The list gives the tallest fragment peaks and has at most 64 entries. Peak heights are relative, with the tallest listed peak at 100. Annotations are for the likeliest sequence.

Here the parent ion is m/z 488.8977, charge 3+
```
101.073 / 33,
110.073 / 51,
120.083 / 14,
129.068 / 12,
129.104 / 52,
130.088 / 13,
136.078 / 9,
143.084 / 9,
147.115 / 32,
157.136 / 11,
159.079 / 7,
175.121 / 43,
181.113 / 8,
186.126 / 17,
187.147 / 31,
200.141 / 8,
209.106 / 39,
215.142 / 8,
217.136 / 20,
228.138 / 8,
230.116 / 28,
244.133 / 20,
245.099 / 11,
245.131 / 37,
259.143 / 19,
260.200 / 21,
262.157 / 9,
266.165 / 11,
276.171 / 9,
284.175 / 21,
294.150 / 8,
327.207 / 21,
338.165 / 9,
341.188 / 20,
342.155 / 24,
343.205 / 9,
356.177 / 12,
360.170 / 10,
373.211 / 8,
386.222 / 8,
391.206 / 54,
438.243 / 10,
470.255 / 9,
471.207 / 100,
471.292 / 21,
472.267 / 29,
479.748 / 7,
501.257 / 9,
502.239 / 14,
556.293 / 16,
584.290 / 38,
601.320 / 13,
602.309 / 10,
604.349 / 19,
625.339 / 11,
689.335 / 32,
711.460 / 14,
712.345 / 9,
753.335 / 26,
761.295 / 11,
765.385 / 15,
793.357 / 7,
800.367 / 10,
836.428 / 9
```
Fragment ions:
y1 +K 147.115
y2 +M(ox) 294.150
y3 +P 391.206
y6 +SM(ox)Q 753.335
b2 +HA 209.106
b3 +F 356.177
b4 +D 471.207
b5 +L 584.290
b6 +Q 712.345
y1-H2O 129.104
y1-NH3 130.088
y3-CH4SO 327.207
y4-H2O 501.257
y4-NH3 502.239
y6-CH4SO 689.335
b3-H2O 338.165
a2 181.113
a5 556.293
imm Q 101.073
imm H 110.073
imm F 120.083
Possible identities: {"HAFDLQSM(ox)QPM(ox)K": "99%"}
Mods: oxidation on M8 and oxidation on M11
Chemical formula: C62H97N17O20S2
Backbone bonds with an ion: 8 of 11
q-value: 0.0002
Observed mass: 1463.671 Da
Residues whose order the peaks leave open: H1-A2, S7-Q9

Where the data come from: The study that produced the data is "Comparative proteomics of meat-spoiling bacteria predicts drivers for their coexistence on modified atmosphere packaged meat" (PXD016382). Sample conditions: material: bacterial cells; medium: meat simulation medium; time: exponential growth phase. Proteolysis was carried out with trypsin. For these measurements the instrument was Q Exactive HF-X and fragmentation was done by HCD.